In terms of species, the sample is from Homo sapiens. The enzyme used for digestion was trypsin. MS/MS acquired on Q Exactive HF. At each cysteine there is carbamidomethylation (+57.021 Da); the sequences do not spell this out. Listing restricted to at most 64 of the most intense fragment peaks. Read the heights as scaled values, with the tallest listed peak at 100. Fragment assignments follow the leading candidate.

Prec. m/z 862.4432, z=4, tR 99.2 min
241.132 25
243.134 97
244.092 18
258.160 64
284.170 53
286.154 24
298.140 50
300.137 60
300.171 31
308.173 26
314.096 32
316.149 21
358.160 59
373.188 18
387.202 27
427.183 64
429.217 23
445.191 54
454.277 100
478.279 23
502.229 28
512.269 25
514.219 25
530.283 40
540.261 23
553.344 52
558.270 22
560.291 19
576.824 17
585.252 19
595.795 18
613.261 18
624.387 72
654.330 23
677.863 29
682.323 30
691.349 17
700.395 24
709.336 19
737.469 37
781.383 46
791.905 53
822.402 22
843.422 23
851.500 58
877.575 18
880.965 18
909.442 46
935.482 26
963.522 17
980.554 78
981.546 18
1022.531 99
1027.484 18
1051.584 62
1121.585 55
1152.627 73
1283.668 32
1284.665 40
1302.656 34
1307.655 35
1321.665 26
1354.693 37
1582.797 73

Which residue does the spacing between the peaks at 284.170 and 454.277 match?
The step is 170.107; lysine (K) with acetylation has residue mass 170.106 and matches it.

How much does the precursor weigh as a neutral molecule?
It comes to 3445.744 Da, via (m/z − 1.00728) × 4.

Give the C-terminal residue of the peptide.
Lysine, symbol K.

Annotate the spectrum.
| m/z | ion |
|---|---|
| 284.170 | y2 |
| 454.277 | y3 |
| 553.344 | y4 |
| 624.387 | y5 |
| 737.469 | y6 |
| 851.500 | y7 |
| 980.554 | y8 |
| 1051.584 | y9 |
| 1152.627 | y10 |
| 576.824 | y10++ |
| 1283.668 | y11 |
| 1354.693 | y12 |
| 677.863 | y12++ |
| 1582.797 | y14 |
| 791.905 | y14++ |
| 1302.656 | y23++ |
| 243.134 | b2 |
| 358.160 | b3 |
| 445.191 | b4 |
| 558.270 | b5 |
| 843.422 | b7 |
| 963.522 | y8-NH3 |
| 427.183 | b4-H2O |
| 540.261 | b5-H2O |
| 530.283 | a5 |
| 244.092 | internal DQ |
| 258.160 | internal WV-CO |
| 286.154 | internal WV |
| 298.140 | internal DSL-H2O |
| 300.137 | internal PMA |
| 300.171 | internal LW |
| 308.173 | internal K(+42.01)H |
| 316.149 | internal DSL |
| 373.188 | internal WVS |
| 387.202 | internal SLW |
| 478.279 | internal HVQL |
| 502.229 | internal DSLW |
| 1284.665 | y11 13C |

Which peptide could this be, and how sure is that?
LEDSLWVSLTDQHVQLPMAMTAENLAVK(+42.01)HK
Certainty: 0.99

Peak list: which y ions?
y2, y3, y4, y5, y6, y7, y8, y9, y10, y11, y12, y14 and y23.

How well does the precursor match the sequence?
The expected m/z is 862.4416, making the error +1.8 ppm.

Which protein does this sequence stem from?
3-ketoacyl-CoA thiolase, mitochondrial (ACAA2, P42765), residues 144 to 173.

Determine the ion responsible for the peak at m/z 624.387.
At m/z 624.387: y5, corresponding to the last 5 residues (AVKHK), charge 1+.